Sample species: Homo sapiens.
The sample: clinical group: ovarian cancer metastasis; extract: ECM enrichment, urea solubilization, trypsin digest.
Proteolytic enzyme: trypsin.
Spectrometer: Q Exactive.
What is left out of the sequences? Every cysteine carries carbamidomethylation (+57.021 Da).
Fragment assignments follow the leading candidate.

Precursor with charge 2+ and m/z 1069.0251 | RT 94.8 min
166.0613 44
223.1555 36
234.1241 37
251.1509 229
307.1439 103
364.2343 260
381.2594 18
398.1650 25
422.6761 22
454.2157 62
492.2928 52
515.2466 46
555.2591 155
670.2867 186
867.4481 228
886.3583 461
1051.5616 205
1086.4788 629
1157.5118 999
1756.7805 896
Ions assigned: y2 (307.1439); y3 (454.2157); y4 (555.2591); y5 (670.2867); y7 (886.3583); y9 (1086.4788); y10 (1157.5118); b2 (251.1509); b3 (364.2343); b4 (492.2928); b7 (867.4481); b9 (1051.5616); y15-NH3 (1756.7805); a2 (223.1555)
Suggested sequence: IHLQFNNIASITDDTFCK
Probability correct: 99%
Modified residues: only the fixed ones | Molecular formula: C94H145N25O30S | Calculated monoisotopic mass: 2136.0310 Da | Intensity explained: 96% | Cleavages seen: 11 of 17 | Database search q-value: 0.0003 | Protein: Mimecan (OGN, P20774) | Location: 239-256 | Observed mass: 2136.036 Da